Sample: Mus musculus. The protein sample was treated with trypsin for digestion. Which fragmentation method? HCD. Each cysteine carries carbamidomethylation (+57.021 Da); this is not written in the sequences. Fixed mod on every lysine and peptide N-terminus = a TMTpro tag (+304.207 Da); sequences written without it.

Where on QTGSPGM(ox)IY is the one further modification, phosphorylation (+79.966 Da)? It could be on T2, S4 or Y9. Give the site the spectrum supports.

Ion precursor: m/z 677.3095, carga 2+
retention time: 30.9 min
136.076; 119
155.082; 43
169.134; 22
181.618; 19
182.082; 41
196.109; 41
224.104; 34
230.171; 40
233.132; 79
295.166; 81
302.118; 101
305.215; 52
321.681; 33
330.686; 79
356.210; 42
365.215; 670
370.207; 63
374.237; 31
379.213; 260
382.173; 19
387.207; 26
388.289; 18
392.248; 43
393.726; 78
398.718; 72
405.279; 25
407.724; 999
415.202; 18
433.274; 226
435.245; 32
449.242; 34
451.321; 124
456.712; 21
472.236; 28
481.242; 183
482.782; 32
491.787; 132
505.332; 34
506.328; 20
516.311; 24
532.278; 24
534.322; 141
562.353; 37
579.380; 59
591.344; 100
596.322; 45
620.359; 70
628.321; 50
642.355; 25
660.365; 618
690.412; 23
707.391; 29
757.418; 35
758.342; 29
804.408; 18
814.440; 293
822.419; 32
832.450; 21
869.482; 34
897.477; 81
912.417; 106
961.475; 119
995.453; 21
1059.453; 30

S4 fits b2 at 534.322 and b3 at 591.344; the alternative, T2, fails to. The observation of y1 at 182.082, y2 at 295.166 and b6 at 912.417 is consistent with S4 and inconsistent with Y9. The modification lies on S4, hence QTGS(ph)PGM(ox)IY.

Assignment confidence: 99%
Fragment assignments: 136.076: imm(Y), 182.082: y1, 295.166: y2, 302.118: internal PGM(ox), 305.215: intact tag, 405.279: a1, 415.202: internal PGM(ox)I, 433.274: b1, 506.328: a2, 516.311: b2-H2O, 532.278: y5-CH4SO, 534.322: b2, 591.344: b3, 628.321: precursor-H3PO4^2+, 660.365: b4-H3PO4, 757.418: b5-H3PO4, 758.342: b4, 814.440: b6-H3PO4, 912.417: b6, 961.475: b7-H3PO4, 995.453: b7-CH4SO, 1059.453: b7